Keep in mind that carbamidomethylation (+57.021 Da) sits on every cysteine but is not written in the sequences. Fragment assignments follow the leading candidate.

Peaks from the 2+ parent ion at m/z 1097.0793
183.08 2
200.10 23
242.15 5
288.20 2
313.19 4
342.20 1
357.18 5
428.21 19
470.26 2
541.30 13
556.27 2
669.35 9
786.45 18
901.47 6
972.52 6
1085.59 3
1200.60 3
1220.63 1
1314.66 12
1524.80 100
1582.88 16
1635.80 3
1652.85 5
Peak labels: 288.20 is y2 | 786.45 is y7 | 901.47 is y8 | 1085.59 is y10 | 1314.66 is y12 | 1524.80 is y14 | 1652.85 is y15 | 200.10 is b2 | 313.19 is b3 | 428.21 is b4 | 541.30 is b5 | 669.35 is b6 | 183.08 is b2-17 | 242.15 is internal-QI | 342.20 is internal-IDL | 357.18 is internal-QID | 470.26 is internal-QIDL
Leading candidate: AQIDLQPINDLADGAQIELR - 99%
Modified residues: none; Elemental formula: C94H157N27O33; Mass error: +0.2 ppm; Intensity explained: 88%; Neutral mass: 2192.144 Da; Stretches of unproven order: A1-Q2, P7-I8, N9-D10, L11-A12, G14-E18, L19-R20

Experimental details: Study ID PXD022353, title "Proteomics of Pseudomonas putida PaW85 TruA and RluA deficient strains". Sample origin: Pseudomonas putida KT2440. Enzyme used for proteolysis: trypsin. The instrument used was LTQ Orbitrap XL.